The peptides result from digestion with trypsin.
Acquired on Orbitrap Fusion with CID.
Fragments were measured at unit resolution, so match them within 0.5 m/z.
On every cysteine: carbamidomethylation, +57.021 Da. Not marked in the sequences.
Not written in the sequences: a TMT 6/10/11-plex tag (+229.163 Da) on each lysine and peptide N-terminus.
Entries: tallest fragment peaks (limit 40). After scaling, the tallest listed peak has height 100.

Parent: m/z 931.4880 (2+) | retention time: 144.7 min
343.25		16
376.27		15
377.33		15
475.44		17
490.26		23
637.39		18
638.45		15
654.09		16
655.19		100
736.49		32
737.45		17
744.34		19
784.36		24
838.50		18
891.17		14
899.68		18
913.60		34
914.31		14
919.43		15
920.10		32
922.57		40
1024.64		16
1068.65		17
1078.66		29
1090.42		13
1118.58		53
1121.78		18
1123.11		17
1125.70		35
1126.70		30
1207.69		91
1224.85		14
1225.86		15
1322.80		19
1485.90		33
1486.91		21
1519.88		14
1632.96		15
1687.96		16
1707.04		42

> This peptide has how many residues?
The peptide is 13 residues long.

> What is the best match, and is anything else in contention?
FYDEYGNPFIVLR, firm

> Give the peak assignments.
744.34 [y6+], 1078.66 [y9+ +YGN], 1207.69 [y10+ +E], 1322.80 [y11+ +D], 1485.90 [y12+ +Y], 655.19 [b3+ +FYD], 784.36 [b4+ +E], 1118.58 [b7+ +YGN], 1687.96 [b12+], 637.39 [b3-H2O+], 919.43 [a5+], 922.57 [prec-H2O++], 1486.91 [y12+ iso1]

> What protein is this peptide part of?
T-complex protein 1 subunit epsilon (PAPYR_797, A0ABQ8UUH6), residues 8 to 20.

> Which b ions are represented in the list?
b3, b4, b7 and b12.

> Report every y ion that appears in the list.
y6, y9, y10, y11 and y12.

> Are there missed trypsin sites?
It has none.